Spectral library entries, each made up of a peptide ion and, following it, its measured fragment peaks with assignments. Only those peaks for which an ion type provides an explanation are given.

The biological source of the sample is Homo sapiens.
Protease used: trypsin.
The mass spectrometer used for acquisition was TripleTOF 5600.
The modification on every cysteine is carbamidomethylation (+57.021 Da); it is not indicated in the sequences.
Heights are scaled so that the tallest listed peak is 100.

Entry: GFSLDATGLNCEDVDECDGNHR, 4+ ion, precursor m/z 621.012
- mass=86.094; i=67; annotation=Imm-L/I
- mass=175.120; i=40; annotation=y1
- mass=177.100; i=87; annotation=a2
- mass=205.100; i=32; annotation=b2
- mass=274.122; i=52; annotation=b3-H2O
- mass=292.132; i=38; annotation=b3
- mass=312.175; i=38; annotation=y2
- mass=316.155; i=26; annotation=SLD internal
- mass=483.247; i=100; annotation=y4
- mass=598.262; i=49; annotation=y5
- mass=608.747; i=47; annotation=y10²⁺
- mass=731.329; i=46; annotation=b8-H2O
- mass=753.278; i=29; annotation=y12²⁺
- mass=810.295; i=29; annotation=y13²⁺
- mass=869.326; i=20; annotation=y7-H2O
- mass=870.326; i=29; annotation=y7-NH3
- mass=887.338; i=49; annotation=y7
- mass=1101.425; i=26; annotation=y9
- mass=1216.483; i=59; annotation=y10
Chance of being right: 99%